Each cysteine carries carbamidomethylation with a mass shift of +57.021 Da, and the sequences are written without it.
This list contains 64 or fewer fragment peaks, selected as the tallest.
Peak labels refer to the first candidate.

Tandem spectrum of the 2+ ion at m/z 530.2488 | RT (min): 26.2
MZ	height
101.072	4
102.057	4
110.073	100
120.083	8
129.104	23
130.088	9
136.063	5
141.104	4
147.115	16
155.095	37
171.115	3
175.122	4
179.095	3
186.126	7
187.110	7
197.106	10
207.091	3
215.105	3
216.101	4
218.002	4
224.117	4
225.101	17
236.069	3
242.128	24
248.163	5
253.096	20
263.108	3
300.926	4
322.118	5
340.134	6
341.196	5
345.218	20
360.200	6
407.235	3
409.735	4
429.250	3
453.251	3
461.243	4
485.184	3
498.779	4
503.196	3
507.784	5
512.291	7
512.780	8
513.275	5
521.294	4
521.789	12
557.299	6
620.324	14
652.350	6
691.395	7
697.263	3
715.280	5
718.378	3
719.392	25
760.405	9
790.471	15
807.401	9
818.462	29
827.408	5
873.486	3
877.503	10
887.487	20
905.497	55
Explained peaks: 147.115 y(1)+, 248.163 y(2)+, 345.218 y(3)+, 557.299 y(5)+, 807.401 y(7)+, 253.096 b(2)+, 340.134 b(3)+, 503.196 b(4)+, 715.280 b(6)+, 129.104 y(1)-H2O+, 130.088 y(1)-NH3+, 322.118 b(3)-H2O+, 485.184 b(4)-H2O+, 697.263 b(6)-H2O+, 225.101 a(2)+, 110.073 imm. H
Leading candidate: DHSYPDPTK (99%)
Mods: none | Calculated mass: 1058.4669 Da | Bond coverage: 6 of 8 | Organism: Carnobacterium divergens

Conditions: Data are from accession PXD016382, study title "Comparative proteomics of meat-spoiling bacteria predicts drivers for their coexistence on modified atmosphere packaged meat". The sample: material: bacterial cells; medium: meat simulation medium; time: exponential growth phase. Enzyme used for proteolysis: trypsin. Fragment spectra were generated by HCD and measured on Q Exactive HF-X.